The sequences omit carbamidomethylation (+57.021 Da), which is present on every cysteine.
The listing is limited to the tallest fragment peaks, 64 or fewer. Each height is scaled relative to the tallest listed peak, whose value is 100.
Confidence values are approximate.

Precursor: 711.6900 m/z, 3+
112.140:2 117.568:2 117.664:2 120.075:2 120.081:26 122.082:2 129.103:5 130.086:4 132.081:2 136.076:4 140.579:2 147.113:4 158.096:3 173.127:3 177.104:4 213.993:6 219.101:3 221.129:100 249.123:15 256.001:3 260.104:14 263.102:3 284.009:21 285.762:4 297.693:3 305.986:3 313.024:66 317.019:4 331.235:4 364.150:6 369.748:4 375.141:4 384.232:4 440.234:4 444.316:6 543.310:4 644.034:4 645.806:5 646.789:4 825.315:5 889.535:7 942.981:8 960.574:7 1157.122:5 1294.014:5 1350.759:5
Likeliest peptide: TFDANTGN[Deamidated]HDVASGSTILALK
Estimated confidence: possible
Alternatives: TFDAN[Deamidated]TGNHDVASGSTILALK (possible)
Taxon: Homo sapiens; Neutral mass: 2132.048 Da
Marked peaks under the best match:
112.140 2 unassigned
117.568 2 unassigned
117.664 2 unassigned
120.075 2 unassigned
120.081 26 imm(F)
122.082 2 unassigned
129.103 5 y1-H2O
130.086 4 y1-NH3
132.081 2 unassigned
136.076 4 unassigned
140.579 2 unassigned
147.113 4 y1
158.096 3 unassigned
173.127 3 unassigned
177.104 4 unassigned
213.993 6 unassigned
219.101 3 unassigned
221.129 100 a2
249.123 15 b2
256.001 3 unassigned
260.104 14 unassigned
263.102 3 internal FD
284.009 21 unassigned
285.762 4 unassigned
297.693 3 unassigned
305.986 3 unassigned
313.024 66 unassigned
317.019 4 unassigned
331.235 4 y3
364.150 6 b3
369.748 4 unassigned
375.141 4 unassigned
384.232 4 unassigned
440.234 4 unassigned
444.316 6 y4
543.310 4 unassigned
644.034 4 unassigned
645.806 5 unassigned
646.789 4 unassigned
825.315 5 unassigned
889.535 7 y9
942.981 8 y19^2
960.574 7 y10
1157.122 5 unassigned
1294.014 5 unassigned
1350.759 5 unassigned

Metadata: Taxonomy: Homo sapiens. Proteins were proteolysed with trypsin. Note that fragmentation was by HCD.